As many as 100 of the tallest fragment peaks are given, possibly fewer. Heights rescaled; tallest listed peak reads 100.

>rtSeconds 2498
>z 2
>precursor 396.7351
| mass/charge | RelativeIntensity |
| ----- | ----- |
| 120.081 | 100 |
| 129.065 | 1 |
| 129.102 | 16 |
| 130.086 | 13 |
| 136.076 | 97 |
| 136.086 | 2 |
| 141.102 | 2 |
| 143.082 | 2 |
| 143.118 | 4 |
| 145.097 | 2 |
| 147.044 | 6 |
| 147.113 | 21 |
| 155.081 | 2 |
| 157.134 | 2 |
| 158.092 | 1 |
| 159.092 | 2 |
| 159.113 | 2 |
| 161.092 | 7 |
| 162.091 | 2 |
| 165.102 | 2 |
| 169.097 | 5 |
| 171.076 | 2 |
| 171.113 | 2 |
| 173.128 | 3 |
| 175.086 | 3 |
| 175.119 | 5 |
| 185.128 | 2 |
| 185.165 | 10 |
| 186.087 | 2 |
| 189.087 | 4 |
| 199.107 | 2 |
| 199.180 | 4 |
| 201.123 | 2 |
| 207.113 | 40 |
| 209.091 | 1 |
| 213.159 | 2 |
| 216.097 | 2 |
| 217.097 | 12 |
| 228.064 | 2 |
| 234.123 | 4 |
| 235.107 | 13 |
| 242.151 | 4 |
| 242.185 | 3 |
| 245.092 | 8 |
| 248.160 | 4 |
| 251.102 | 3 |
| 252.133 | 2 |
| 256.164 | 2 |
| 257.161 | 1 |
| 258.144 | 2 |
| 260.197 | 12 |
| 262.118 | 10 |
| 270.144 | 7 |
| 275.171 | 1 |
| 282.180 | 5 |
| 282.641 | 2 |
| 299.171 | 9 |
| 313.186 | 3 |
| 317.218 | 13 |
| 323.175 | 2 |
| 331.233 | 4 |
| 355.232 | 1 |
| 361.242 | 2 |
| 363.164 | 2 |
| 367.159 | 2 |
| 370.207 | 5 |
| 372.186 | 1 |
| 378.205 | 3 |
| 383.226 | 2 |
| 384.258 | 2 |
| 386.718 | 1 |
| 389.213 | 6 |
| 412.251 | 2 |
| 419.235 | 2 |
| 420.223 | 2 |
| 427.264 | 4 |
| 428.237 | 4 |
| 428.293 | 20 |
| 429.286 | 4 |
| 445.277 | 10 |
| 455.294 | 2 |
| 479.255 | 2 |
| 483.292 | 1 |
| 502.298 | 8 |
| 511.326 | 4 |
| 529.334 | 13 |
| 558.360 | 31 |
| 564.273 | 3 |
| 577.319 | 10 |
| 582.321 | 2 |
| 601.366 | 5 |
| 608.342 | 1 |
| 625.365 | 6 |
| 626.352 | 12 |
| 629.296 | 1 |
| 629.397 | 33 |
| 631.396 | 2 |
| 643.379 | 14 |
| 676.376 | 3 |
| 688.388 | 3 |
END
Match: YAIQGLK
Certainty: 98%
Close rivals: -
Mods: none; Formula: C37H61N9O10; Intensity explained: 48%; Cleavages seen: 6 of 6; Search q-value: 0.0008; Taxon: Homo sapiens; Residues whose order the peaks leave open: none
Peak assignments: {"129.102": "y1-H2O", "130.086": "y1-NH3", "136.076": "Imm-Y", "143.118": "GL-CO internal", "147.113": "y1", "157.134": "AI-CO internal", "158.092": "QG-CO internal", "171.113": "GL internal", "185.128": "AI internal", "186.087": "QG internal", "207.113": "a2", "217.097": "b2-H2O", "235.107": "b2", "242.151": "IQ internal", "242.185": "y2-H2O", "260.197": "y2", "299.171": "IQG internal", "313.186": "AIQ internal", "317.218": "y3", "370.207": "AIQG internal", "427.264": "y4-H2O", "445.277": "y4", "558.360": "y5", "629.397": "y6"}

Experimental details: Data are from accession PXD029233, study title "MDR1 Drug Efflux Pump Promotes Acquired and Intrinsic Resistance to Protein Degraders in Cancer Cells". Sample species: Homo sapiens. Sample conditions: strain: SUM159; material: cancer cells; resistance: MZ1-resistant; extract: total proteome. Peptides were produced with trypsin as the protease. Note that fragmentation was by HCD.